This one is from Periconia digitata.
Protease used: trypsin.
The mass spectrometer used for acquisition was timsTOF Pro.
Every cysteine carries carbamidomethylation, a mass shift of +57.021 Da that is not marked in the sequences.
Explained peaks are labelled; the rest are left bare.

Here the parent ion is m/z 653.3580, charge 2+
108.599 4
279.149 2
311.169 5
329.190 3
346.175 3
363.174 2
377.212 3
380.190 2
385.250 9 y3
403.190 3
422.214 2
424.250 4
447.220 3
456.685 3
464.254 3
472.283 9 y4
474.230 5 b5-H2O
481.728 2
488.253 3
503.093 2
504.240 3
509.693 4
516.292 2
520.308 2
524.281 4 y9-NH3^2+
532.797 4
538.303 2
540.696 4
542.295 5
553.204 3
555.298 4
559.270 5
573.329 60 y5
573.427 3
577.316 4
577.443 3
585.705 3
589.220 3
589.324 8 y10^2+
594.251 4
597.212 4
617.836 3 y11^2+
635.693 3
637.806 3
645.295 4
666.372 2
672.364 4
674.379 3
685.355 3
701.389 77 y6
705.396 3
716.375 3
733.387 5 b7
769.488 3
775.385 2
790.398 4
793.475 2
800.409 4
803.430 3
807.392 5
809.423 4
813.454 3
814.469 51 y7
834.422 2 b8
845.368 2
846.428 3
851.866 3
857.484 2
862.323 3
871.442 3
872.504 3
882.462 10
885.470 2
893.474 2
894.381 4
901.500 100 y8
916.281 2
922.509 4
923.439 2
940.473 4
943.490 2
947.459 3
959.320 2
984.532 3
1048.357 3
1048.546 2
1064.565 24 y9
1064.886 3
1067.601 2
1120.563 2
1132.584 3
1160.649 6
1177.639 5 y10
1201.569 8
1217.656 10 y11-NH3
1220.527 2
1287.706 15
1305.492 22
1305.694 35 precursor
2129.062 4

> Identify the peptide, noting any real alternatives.
- AGLYSIQTSPIR (confidence 0.99)

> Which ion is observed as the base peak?
The ion at m/z 901.500 is y8, corresponding to the last 8 residues (SIQTSPIR), charge 1+.

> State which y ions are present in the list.
y3, y4, y5, y6, y7, y8, y9, y10 and y11.

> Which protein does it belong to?
ATP synthase regulation protein NCA2 (PDIGIT_LOCUS13843, A0A9W4URS3), residues 178 to 189.